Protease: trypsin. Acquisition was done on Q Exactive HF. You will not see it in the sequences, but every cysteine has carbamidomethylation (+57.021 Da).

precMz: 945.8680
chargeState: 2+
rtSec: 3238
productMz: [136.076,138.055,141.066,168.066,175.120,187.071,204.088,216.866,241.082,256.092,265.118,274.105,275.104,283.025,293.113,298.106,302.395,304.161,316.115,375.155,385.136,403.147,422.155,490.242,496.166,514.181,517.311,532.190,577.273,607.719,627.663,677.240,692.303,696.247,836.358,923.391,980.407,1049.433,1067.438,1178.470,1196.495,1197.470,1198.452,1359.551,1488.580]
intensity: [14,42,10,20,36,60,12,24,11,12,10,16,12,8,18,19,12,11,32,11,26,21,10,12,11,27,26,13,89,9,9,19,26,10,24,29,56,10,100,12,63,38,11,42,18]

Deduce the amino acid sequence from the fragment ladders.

Neutral precursor mass: 1889.721 Da, from m/z 945.8680 at charge 2+.

y ions in order from the C-terminus, measured from water plus a proton (19.018):
y1 175.120: +156.102 = R
y2 304.161: +129.041 = E
y3 490.242: +186.081 = W
y4 577.273: +87.031 = S
y5 692.303: +115.030 = a gap consistent with D
y7 836.358: +144.055 = a gap (could be G + S, in either order)
y8 923.391: +87.033 = S
y9 980.407: +57.016 = G
y10 1067.438: +87.031 = S
y11 1196.495: +129.057 = E
y12 1359.551: +163.056 = Y
y13 1488.580: +129.029 = E
MH+ minus the last y ion: 402.15 = a stretch of undetermined residues

b ladder from the N-terminus, baseline proton = 1.007:
b? 274.105: +273.098 = a gap (could be C(+57.02) + L/I, or S + W, in either order)
b? 403.147: +129.042 = E
b? 532.190: +129.043 = E

Putting the steps together: [273.098 Da]EEYESGS[144.055 Da][115.030 Da]SWER. This is not a full sequence.

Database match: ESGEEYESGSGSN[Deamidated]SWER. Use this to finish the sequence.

273.098: ESG, 273.096 by calculation
144.055: GS, 144.053 by calculation
115.030: N[Deamidated], 115.027 by calculation
The whole peptide comes to 1889.719 Da, against 1889.721 measured.

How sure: 99%
Peak labels: Y immonium at 136.076, y1 at 175.120, internal GE at 187.071, b3-H2O at 256.092, internal EY-CO at 265.118, b3 at 274.105, internal EY-H2O at 275.104, internal EY at 293.113, internal GEE-H2O at 298.106, y2 at 304.161, internal GEE at 316.115, a4 at 375.155, b4-H2O at 385.136, b4 at 403.147, internal EEY at 422.155, y3 at 490.242, b5-H2O at 514.181, b5 at 532.190, y4 at 577.273, b6-H2O at 677.240, y5 at 692.303, y7 at 836.358, y8 at 923.391, y9 at 980.407, y10-H2O at 1049.433, y10 at 1067.438, y11-H2O at 1178.470, y11 at 1196.495, y12 at 1359.551, y13 at 1488.580